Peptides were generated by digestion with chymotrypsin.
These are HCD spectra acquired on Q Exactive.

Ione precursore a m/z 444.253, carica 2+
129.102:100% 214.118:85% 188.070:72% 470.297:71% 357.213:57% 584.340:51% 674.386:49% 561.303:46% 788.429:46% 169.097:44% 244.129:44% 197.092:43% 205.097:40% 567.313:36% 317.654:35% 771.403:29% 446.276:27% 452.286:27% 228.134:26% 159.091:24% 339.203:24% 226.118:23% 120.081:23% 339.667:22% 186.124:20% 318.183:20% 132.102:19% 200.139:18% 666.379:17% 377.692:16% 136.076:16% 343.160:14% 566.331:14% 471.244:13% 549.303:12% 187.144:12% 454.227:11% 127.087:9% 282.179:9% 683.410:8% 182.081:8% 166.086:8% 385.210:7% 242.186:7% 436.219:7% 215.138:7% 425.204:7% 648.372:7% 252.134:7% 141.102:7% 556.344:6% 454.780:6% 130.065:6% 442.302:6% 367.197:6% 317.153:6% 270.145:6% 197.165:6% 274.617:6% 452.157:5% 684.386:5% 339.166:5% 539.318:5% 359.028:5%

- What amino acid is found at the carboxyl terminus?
  Tryptophan, i.e. W.

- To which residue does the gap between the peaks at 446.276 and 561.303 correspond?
  Gap: 115.027 | Match: aspartate (D) | Residue mass: 115.027

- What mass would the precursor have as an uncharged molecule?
  886.491 Da, found by subtracting 1.00728 from the m/z and multiplying the difference by 2.

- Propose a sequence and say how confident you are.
  VNLDKLW
Confidence in the match: 99%

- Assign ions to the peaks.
  214.118 -> b2, 470.297 -> int LDKL, 357.213 -> int LDK, 674.386 -> y5, 561.303 -> y4, 788.429 -> y6, 197.092 -> b2-NH3, 205.097 -> y1, 771.403 -> y6-NH3, 446.276 -> y3, 159.091 -> imm(W), 186.124 -> a2, 318.183 -> y2, 666.379 -> b6-NH3, 343.160 -> int NLD, 683.410 -> b6, 425.204 -> b4-NH3

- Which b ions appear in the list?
  b2 and b6.

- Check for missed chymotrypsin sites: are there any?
  Missed sites: 2, after L3 and L6.